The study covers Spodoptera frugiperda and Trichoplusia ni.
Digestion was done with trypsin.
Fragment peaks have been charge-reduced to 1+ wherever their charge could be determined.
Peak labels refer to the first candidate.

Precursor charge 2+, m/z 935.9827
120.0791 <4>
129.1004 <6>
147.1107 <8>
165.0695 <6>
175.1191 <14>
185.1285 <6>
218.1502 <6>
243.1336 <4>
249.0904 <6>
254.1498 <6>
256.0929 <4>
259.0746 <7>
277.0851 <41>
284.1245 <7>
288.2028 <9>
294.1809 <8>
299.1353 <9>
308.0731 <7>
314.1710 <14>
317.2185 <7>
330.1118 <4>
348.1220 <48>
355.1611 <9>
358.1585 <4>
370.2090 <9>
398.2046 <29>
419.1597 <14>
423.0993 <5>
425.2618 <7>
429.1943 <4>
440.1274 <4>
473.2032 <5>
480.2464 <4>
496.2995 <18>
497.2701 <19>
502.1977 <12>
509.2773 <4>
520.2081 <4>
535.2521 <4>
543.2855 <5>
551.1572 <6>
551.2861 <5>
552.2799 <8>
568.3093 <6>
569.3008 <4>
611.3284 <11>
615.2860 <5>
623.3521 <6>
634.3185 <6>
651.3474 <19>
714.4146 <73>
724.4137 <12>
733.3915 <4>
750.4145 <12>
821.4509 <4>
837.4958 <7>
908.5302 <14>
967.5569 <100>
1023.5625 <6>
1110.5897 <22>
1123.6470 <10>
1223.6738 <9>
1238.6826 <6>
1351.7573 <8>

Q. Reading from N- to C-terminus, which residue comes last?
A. It is lysine (K).

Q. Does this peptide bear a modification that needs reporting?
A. Yes, the peptide bears oxidation on M1.

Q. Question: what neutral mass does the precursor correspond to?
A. Result 1869.951 Da; calc: (m/z − 1.00728) × 2.

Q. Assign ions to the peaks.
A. 147.1107: y1, 218.1502: y2, 249.0904: a2, 254.1498: internal GVP, 259.0746: b2-H2O, 277.0851: b2, 284.1245: b3-CH4SO, 299.1353: internal PSN, 317.2185: y3, 330.1118: b3-H2O, 348.1220: b3, 355.1611: b4-CH4SO, 398.2046: internal VPSN, 419.1597: b4, 497.2701: internal PSNVV, 502.1977: b5-H2O, 520.2081: b5, 552.2799: internal PGVPSN, 568.3093: internal PSNVVA, 611.3284: y13-NH3++, 615.2860: b6-H2O, 714.4146: y7, 967.5569: y10, 1123.6470: y12, 1238.6826: y13, 1351.7573: y14

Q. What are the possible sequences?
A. M[Oxidation]EAATLDGVPGVPSNVVAK
How sure: 99%

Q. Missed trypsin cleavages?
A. None.

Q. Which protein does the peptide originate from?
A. protein-tyrosine-phosphatase (LOC118280661, A0A9R0DZH3, Spodoptera frugiperda), residues 431 to 449; the same sequence is also encoded elsewhere (other genes: 1).

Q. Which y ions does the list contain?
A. y1, y2, y3, y7, y10, y12, y13 and y14.